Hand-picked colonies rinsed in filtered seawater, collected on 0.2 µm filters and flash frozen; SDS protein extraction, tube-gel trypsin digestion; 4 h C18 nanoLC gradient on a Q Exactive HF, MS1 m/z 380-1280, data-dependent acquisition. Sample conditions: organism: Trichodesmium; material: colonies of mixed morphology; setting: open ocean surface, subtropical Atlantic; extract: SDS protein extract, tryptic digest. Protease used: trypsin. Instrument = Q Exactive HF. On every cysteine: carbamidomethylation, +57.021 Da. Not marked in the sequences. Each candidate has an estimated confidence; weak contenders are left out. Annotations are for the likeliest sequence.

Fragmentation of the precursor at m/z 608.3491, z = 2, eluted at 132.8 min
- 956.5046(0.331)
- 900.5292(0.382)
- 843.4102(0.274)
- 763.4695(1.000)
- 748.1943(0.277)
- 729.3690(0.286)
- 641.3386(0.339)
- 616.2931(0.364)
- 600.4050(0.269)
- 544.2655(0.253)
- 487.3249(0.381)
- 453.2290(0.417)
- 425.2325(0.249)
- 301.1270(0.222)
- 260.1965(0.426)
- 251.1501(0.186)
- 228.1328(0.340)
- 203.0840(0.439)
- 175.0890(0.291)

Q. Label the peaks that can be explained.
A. y2 = 260.1965, y5 = 487.3249, y6 = 600.4050, y7 = 763.4695, y8 = 900.5292, b2 = 203.0840, b4 = 453.2290, b5 = 616.2931, b6 = 729.3690, b8 = 843.4102, b9 = 956.5046, a2 = 175.0890, a4 = 425.2325, int IGG = 228.1328, int LH = 251.1501, int HY = 301.1270

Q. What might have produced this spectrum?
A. MALHYIGGILK
Match confidence: 99%

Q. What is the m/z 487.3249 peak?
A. The ion y5 gives the peak at m/z 487.3249; it corresponds to the last 5 residues (GGILK), charge 1+.

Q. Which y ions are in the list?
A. y2, y5, y6, y7 and y8.

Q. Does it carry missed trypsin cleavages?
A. No missed cleavages.

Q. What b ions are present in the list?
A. b2, b4, b5, b6, b8 and b9.